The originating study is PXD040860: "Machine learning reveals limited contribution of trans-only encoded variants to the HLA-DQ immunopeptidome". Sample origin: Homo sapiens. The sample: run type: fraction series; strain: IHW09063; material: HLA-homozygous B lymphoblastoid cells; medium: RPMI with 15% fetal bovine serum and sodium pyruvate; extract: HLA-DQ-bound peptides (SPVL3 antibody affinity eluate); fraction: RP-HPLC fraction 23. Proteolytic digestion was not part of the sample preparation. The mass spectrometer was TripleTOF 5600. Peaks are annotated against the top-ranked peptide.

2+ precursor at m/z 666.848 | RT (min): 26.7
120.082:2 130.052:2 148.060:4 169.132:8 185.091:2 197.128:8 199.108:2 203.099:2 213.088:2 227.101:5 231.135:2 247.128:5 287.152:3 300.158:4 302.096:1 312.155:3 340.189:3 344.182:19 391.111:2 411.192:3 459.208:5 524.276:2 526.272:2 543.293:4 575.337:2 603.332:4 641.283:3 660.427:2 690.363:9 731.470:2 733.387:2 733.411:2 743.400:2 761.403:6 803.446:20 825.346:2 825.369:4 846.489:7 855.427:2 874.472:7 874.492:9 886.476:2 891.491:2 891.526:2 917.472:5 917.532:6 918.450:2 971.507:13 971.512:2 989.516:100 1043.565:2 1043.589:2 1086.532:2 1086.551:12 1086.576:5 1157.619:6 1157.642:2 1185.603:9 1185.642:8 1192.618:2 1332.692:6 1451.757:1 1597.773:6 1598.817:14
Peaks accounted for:
ion	m/z
b9	989.516
y3	344.182
b9-H2O	971.507
b10	1086.551
internal PV-CO	169.132
b11	1185.642
internal PV	197.128
a8	846.489
b8	874.472
precursor	1332.692
b7	761.403
y2	247.128
y4	459.208
y1	148.060
b3	300.158
b5	603.332
internal DPV	312.155
internal DP-CO	185.091
a7	733.411
a11	1157.642
a5	575.337
immonium F	120.082
y1-H2O	130.052
b7-H2O	743.400
y8	886.476
internal DP	213.088
Best hit: ADLFRGTLDPVE
How sure: confident
Modified residues: none
Chemical formula: C59H93N15O20
Theoretical neutral mass: 1331.6721 Da
Cleavages seen: 8 of 11
Protein: Heat shock cognate 71 kDa protein (HSPA8, P11142)
Location: 307-318
Taxon: Homo sapiens
Neutral mass: 1331.681 Da
Order not shown by the fragments: A1-L3, G6-T7